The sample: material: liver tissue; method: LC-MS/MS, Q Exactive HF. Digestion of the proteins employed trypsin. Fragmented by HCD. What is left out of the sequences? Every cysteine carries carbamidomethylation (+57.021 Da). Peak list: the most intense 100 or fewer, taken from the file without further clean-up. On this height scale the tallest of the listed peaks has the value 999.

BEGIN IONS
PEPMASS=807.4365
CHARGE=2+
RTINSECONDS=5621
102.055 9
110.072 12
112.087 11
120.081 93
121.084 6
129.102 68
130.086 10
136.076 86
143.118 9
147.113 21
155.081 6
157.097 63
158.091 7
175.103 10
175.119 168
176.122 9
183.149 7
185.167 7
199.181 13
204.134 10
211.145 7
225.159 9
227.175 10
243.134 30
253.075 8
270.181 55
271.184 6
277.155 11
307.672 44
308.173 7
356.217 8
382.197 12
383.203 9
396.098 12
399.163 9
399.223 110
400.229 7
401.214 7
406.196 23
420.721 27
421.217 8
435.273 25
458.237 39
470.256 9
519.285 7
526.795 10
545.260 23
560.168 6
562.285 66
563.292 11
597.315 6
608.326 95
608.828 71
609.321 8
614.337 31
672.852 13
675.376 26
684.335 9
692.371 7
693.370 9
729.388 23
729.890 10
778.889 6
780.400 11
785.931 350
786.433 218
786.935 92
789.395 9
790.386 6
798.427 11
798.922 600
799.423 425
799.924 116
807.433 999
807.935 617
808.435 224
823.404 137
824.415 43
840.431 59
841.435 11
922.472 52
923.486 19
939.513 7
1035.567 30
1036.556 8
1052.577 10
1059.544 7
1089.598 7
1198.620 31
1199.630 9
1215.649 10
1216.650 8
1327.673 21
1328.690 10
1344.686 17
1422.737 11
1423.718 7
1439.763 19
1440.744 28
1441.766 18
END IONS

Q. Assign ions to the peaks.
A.
ion	m/z
y1 +R	175.119
y3 +PE	401.214
y4 +G	458.237
y5 +R	614.337
y7 +PE	840.431
y7++	420.721
y8 +V	939.513
y8++	470.256
y9 +L	1052.577
y9++	526.795
y10 +Y	1215.649
y10++	608.326
y11 +E	1344.686
y11++	672.852
y12++ +I	729.388
b1 +[+43.0058]-I	157.097
b2 +I	270.181
b3 +E	399.223
b4 +Y	562.285
b5 +L	675.376
b12	1439.763
y1-NH3	158.091
y3-H2O	383.203
y5-NH3	597.315
y7-NH3	823.404
y8-NH3	922.472
y9-NH3	1035.567
y10-NH3	1198.620
y11-NH3	1327.673
y12-NH3	1440.744
b12-NH3	1422.737
a1	129.102
precursor-H2O++	798.427
precursor-NH3++	798.922
precursor++	807.433
int. GP	155.081
int. IE	243.134
int. YL	277.155
int. IEY	406.196
int. IEYL	519.285
imm E	102.055
imm R-NH3	112.087
imm Y	136.076
y1 isotope	176.122
b2 isotope	271.184
b3 isotope	400.229
b4 isotope	563.292
y10++ isotope	608.828
y12++ isotope	729.890
precursor-NH3++ isotope	799.423
precursor-NH3++ 2nd isotope	799.924
precursor++ isotope	807.935
precursor++ 2nd isotope	808.435
y7-NH3 isotope	824.415
y7 isotope	841.435
y10-NH3 isotope	1199.630
y10 isotope	1216.650

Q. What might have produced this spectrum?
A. {"[+43.0058]-IIEYLVPERGPER": 0.99}

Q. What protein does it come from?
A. Formimidoyltransferase-cyclodeaminase (FTCD, O95954), residues 321 to 333.

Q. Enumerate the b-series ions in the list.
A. b1, b2, b3, b4, b5 and b12.

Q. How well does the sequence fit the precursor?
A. Computed m/z 807.4359, giving +0.7 ppm error.

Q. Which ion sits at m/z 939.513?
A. The annotation at m/z 939.513 is y8, which stands for the last 8 residues (VPERGPER), charge 1+.